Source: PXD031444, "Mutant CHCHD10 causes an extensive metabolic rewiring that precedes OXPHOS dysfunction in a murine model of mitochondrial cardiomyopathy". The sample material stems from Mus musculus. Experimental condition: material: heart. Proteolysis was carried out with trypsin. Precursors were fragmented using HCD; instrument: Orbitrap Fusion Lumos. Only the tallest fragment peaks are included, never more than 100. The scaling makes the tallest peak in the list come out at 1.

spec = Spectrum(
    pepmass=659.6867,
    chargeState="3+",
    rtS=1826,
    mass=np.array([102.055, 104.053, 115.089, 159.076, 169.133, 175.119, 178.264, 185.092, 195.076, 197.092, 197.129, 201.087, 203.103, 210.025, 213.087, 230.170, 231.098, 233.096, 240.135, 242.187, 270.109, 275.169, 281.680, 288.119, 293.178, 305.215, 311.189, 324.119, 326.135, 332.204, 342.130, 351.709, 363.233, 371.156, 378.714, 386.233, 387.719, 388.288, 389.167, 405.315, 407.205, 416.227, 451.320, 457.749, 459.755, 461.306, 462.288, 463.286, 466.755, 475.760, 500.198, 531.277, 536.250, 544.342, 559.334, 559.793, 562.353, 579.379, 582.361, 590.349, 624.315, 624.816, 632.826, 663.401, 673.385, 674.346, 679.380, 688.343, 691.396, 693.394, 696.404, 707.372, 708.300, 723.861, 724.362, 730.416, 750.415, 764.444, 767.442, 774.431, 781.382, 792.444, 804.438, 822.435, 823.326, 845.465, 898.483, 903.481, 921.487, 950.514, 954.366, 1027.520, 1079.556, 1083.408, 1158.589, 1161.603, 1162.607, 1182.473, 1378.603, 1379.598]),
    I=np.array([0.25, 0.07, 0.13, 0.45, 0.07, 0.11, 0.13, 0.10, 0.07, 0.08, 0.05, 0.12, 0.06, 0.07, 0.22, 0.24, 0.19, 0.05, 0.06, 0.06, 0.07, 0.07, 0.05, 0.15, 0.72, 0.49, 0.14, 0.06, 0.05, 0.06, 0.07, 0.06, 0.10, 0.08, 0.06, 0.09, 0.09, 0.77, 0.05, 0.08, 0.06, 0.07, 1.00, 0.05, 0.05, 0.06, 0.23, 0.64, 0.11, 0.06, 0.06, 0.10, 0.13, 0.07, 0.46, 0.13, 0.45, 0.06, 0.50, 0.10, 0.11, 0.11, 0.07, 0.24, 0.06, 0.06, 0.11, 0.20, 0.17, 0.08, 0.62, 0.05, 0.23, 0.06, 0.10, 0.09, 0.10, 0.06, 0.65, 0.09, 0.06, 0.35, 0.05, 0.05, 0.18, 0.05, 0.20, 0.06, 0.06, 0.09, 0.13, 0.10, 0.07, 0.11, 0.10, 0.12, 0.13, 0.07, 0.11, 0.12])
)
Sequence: SAETEK(tmtpro)EMANMK(tmtpro) - strong
Mods: a TMTpro tag on K6 and a TMTpro tag on K12
Labelled peaks: 102.055: immonium E, 104.053: immonium M, 159.076: b2+, 270.109: b3-H2O+, 288.119: b3+, 305.215: intact tag, 371.156: b4-H2O+, 389.167: b4+, 451.320: y1+, 466.755: b6-H2O++, 475.760: b6++, 500.198: b5-H2O+, 531.277: b7-H2O++, 582.361: y2+, 663.401: int. TEK(tmtpro), 673.385: int. EK(tmtpro)E-H2O, 679.380: y3-NH3+, 691.396: int. EK(tmtpro)E, 693.394: int. K(tmtpro)EM, 696.404: y3+, 730.416: y7++, 750.415: y4-NH3+, 767.442: y4+, 792.444: int. ETEK(tmtpro), 822.435: int. EK(tmtpro)EM, 845.465: y9++, 898.483: y5+, 950.514: b6+, 1027.520: y6+, 1079.556: b7+